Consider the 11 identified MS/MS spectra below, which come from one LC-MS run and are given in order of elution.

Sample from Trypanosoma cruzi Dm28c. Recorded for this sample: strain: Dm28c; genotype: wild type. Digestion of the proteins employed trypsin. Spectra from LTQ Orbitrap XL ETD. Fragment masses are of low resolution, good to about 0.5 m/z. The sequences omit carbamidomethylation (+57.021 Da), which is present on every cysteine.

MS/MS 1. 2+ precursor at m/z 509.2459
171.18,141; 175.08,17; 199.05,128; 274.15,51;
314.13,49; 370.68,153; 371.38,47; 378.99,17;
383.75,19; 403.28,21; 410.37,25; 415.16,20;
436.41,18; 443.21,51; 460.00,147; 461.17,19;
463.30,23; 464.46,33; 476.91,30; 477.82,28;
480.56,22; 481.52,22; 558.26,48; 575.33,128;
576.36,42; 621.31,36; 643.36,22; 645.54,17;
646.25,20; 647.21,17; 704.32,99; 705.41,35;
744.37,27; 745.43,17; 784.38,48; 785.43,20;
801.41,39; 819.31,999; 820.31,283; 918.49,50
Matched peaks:
| m/z | ion |
|---|---|
| 171.18 | a2 |
| 175.08 | y1 |
| 199.05 | b2 |
| 274.15 | y2 |
| 314.13 | b3 |
| 403.28 | y3 |
| 410.37 | y7^2 |
| 415.16 | a4 |
| 460.00 | y8^2 |
| 575.33 | y5 |
| 576.36 | y5 iso1 |
| 704.32 | y6 |
| 705.41 | y6 iso1 |
| 744.37 | b7 |
| 745.43 | b7 iso1 |
| 801.41 | y7-H2O |
| 819.31 | y7 |
| 820.31 | y7 iso1 |
| 918.49 | y8 |
Proposed sequence: VVDEDGEVR
How sure: 99%

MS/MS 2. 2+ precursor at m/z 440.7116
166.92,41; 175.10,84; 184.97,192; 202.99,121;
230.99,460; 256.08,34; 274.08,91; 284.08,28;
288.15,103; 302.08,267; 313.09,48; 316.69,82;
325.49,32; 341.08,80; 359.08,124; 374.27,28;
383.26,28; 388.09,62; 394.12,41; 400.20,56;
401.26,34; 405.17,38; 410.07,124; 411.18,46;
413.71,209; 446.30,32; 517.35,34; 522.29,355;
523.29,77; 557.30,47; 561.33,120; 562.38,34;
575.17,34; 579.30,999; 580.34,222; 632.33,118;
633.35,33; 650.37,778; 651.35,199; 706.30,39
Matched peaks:
| m/z | ion |
|---|---|
| 175.10 | y1 |
| 202.99 | a2 |
| 230.99 | b2 |
| 274.08 | a3 |
| 284.08 | b3-H2O |
| 288.15 | y2 |
| 302.08 | b3 |
| 316.69 | y6-H2O^2 |
| 341.08 | b4-H2O |
| 359.08 | b4 |
| 383.26 | y7^2 |
| 522.29 | y4 |
| 523.29 | y4 iso1 |
| 561.33 | y5-H2O |
| 562.38 | y5-H2O iso1 |
| 575.17 | b6-H2O |
| 579.30 | y5 |
| 580.34 | y5 iso1 |
| 632.33 | y6-H2O |
| 650.37 | y6 |
| 651.35 | y6 iso1 |
| 706.30 | b7 |
Proposed sequence: DDAGSFLR
How sure: 99%

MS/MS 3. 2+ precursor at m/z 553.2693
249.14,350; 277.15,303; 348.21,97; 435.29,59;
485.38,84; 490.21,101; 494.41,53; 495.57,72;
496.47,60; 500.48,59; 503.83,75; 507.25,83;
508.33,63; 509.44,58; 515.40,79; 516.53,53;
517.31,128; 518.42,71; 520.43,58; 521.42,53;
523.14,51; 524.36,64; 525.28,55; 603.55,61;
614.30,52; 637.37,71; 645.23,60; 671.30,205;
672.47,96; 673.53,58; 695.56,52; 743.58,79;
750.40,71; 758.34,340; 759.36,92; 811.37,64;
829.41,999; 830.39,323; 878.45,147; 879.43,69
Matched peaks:
| m/z | ion |
|---|---|
| 249.14 | a2 |
| 277.15 | b2 |
| 348.21 | b3 |
| 435.29 | b4 |
| 485.38 | y3 |
| 614.30 | y4 |
| 671.30 | y5 |
| 672.47 | y5 iso1 |
| 758.34 | y6 |
| 759.36 | y6 iso1 |
| 811.37 | y7-H2O |
| 829.41 | y7 |
| 830.39 | y7 iso1 |
Proposed sequence: YLASGEYFR
How sure: 99%

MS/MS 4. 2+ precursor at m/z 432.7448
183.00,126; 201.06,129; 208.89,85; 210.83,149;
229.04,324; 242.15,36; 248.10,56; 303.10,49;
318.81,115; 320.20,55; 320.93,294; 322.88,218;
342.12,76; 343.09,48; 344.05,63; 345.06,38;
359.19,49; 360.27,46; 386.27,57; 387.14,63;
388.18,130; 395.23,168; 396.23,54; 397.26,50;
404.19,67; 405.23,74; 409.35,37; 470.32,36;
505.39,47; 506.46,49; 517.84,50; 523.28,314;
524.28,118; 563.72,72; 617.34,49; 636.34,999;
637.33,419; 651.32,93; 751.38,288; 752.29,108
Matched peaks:
| m/z | ion |
|---|---|
| 201.06 | a2 |
| 229.04 | b2 |
| 248.10 | y2 |
| 318.81 | y5^2 |
| 342.12 | b3 |
| 395.23 | y3 |
| 396.23 | y3 iso1 |
| 470.32 | b4 |
| 523.28 | y4 |
| 524.28 | y4 iso1 |
| 617.34 | b5 |
| 636.34 | y5 |
| 637.33 | y5 iso1 |
| 751.38 | y6 |
| 752.29 | y6 iso1 |
Proposed sequence: LDIQFTK
How sure: 99%

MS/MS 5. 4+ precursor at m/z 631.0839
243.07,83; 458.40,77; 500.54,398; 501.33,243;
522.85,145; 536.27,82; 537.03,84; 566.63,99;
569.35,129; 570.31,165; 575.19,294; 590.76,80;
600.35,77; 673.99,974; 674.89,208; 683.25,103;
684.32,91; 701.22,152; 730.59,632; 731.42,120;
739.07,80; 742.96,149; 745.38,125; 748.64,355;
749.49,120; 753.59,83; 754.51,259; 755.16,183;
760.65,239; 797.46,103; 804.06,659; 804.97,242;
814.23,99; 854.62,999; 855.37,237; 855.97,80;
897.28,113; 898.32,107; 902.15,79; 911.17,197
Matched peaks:
| m/z | ion |
|---|---|
| 243.07 | b2 |
| 570.31 | y15^3 |
| 673.99 | y12^2 |
| 683.25 | b6-H2O |
| 701.22 | b6 |
| 730.59 | y13^2 |
| 739.07 | b13^2 |
| 760.65 | y20^3 |
| 797.46 | b7-NH3 or y21-H2O^3 |
| 804.06 | y14^2 |
| 814.23 | b7 |
| 854.62 | y15^2 |
| 902.15 | y16-H2O^2 |
| 911.17 | y16^2 |
Proposed sequence: IEENNTLTFIVDSNANKTEIKK
How sure: 90%

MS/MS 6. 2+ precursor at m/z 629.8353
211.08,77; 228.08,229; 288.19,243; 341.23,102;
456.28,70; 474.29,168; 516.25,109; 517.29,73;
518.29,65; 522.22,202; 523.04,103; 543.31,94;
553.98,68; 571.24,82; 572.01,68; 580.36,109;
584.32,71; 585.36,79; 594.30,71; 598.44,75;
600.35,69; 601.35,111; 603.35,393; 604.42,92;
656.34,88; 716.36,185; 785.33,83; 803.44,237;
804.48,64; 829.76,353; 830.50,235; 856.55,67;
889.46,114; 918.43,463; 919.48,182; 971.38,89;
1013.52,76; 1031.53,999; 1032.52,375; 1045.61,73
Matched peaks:
| m/z | ion |
|---|---|
| 211.08 | b2-NH3 |
| 228.08 | b2 |
| 288.19 | y2 |
| 341.23 | b3 |
| 474.29 | y4 |
| 516.25 | y9^2 |
| 543.31 | b5 |
| 571.24 | y10-H2O^2 |
| 580.36 | y10^2 |
| 585.36 | y5-H2O |
| 603.35 | y5 |
| 604.42 | y5 iso1 |
| 656.34 | b6 |
| 716.36 | y6 |
| 785.33 | b7 |
| 803.44 | y7 |
| 804.48 | y7 iso1 |
| 856.55 | b8 |
| 918.43 | y8 |
| 919.48 | y8 iso1 |
| 971.38 | b9 |
| 1013.52 | y9-H2O |
| 1031.53 | y9 |
| 1032.52 | y9 iso1 |
Proposed sequence: VQLDSLEADIR
How sure: 99%

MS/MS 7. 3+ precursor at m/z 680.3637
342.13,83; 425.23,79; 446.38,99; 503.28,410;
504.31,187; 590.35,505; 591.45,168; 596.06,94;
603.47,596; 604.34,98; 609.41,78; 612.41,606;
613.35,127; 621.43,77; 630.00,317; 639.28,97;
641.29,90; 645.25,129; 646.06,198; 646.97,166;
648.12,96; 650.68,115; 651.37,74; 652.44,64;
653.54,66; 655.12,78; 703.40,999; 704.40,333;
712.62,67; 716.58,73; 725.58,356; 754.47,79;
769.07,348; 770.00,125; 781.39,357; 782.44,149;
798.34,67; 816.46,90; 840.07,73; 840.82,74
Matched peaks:
| m/z | ion |
|---|---|
| 446.38 | y4 |
| 503.28 | y5 |
| 590.35 | y6 |
| 591.45 | y6 iso1 |
| 603.47 | b11-H2O^2 |
| 612.41 | b11^2 |
| 630.00 | y12^2 |
| 651.37 | b6-NH3 |
| 703.40 | y7 |
| 704.40 | y7 iso1 |
| 725.58 | b13^2 |
| 769.07 | b14^2 |
| 781.39 | b7 |
| 782.44 | b7 iso1 |
| 816.46 | y8 |
Proposed sequence: LGPRDEIPEDTIISGGTLR
How sure: 90%

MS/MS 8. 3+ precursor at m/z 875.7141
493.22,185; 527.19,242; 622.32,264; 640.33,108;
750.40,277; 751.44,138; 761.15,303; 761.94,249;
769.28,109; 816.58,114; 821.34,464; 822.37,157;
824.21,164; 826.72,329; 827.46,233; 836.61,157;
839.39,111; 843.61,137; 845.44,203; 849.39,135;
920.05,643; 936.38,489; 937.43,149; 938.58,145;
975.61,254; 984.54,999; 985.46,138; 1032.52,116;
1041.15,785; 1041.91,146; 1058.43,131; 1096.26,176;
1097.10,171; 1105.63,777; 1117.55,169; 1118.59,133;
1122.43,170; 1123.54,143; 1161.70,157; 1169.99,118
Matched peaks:
| m/z | ion |
|---|---|
| 493.22 | y5 |
| 527.19 | b5-H2O |
| 622.32 | y6 |
| 640.33 | b6-H2O |
| 750.40 | y7 |
| 751.44 | y7 iso1 |
| 761.15 | y13^2 |
| 769.28 | b7-H2O |
| 821.34 | y8 |
| 822.37 | y8 iso1 |
| 826.72 | y14^2 |
| 845.44 | b14^2 |
| 920.05 | y16^2 |
| 936.38 | y9 |
| 937.43 | y9 iso1 |
| 984.54 | y17^2 |
| 1041.15 | y18^2 |
| 1105.63 | y19^2 |
| 1122.43 | y10 |
| 1123.54 | y10 iso1 |
| 1169.99 | y20^2 |
Proposed sequence: ESAQELEDAMRDQWDAQEGGGFR
How sure: 99%

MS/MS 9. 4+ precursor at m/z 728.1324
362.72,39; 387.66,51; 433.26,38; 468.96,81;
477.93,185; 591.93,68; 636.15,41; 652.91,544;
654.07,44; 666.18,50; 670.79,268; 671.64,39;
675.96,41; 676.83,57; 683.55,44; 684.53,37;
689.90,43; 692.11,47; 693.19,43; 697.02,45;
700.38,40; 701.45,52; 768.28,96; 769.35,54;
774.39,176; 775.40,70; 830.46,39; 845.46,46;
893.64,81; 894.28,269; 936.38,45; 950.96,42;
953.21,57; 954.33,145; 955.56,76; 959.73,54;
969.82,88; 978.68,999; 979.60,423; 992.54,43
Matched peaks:
| m/z | ion |
|---|---|
| 477.93 | b9^2 |
| 652.91 | y17^3 |
| 768.28 | b7-H2O |
| 774.39 | y7 |
| 775.40 | y7 iso1 |
| 936.38 | b9-H2O |
| 954.33 | b9 |
| 959.73 | b17^2 |
| 969.82 | y17-H2O^2 or y17-NH3^2 |
| 978.68 | y17^2 |
| 992.54 | y9 |
Proposed sequence: ETPSEKNPAPTVYKFEVFAPNFVVAK
How sure: 90%

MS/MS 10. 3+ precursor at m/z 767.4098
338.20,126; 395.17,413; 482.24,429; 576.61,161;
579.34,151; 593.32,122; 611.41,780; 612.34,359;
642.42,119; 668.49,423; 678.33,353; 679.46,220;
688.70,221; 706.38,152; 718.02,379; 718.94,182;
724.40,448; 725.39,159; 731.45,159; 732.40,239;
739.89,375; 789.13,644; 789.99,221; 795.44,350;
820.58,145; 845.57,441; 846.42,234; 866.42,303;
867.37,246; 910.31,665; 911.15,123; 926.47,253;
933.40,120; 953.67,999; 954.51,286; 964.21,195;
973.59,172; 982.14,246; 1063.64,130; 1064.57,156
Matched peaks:
| m/z | ion |
|---|---|
| 338.20 | y2 |
| 395.17 | y3 |
| 482.24 | y4 |
| 576.61 | b11^2 |
| 593.32 | y5-H2O |
| 611.41 | y5 |
| 612.34 | y5 iso1 |
| 668.49 | b13^2 |
| 706.38 | y6-H2O |
| 718.02 | b14^2 |
| 724.40 | y6 |
| 725.39 | y6 iso1 |
| 789.13 | b16^2 |
| 795.44 | y7 |
| 845.57 | b17^2 |
| 866.42 | y8 |
| 910.31 | b18^2 |
| 953.67 | b19^2 |
| 982.14 | b20^2 |
| 1063.64 | b21^2 |
Proposed sequence: DDGEKVIPPSLALVAALESGYR
How sure: 90%

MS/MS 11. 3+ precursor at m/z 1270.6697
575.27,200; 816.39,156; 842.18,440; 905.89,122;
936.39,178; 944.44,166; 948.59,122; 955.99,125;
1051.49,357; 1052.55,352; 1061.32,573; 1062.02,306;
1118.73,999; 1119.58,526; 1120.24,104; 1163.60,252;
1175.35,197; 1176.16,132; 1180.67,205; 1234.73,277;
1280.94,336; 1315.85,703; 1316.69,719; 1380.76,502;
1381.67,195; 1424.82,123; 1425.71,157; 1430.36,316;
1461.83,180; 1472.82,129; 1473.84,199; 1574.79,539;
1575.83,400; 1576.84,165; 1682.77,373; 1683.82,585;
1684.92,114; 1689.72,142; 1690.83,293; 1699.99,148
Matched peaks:
| m/z | ion |
|---|---|
| 816.39 | y7 |
| 905.89 | y16^2 |
| 944.44 | y8 |
| 955.99 | y17^2 |
| 1051.49 | b10 |
| 1061.32 | y19^2 |
| 1118.73 | y20^2 |
| 1163.60 | b11-NH3 |
| 1175.35 | y21^2 |
| 1180.67 | b11 |
| 1315.85 | y24^2 |
| 1424.82 | b27-H2O^2 |
| 1461.83 | b14 |
| 1472.82 | y13 |
| 1574.79 | b15 |
| 1575.83 | b15 iso1 |
| 1682.77 | y15 |
| 1689.72 | b16 or y31-H2O^2 |
Proposed sequence: LANDPNLTLVEAPLLDPNVQPLSAEQLQALQEEAR
How sure: 90%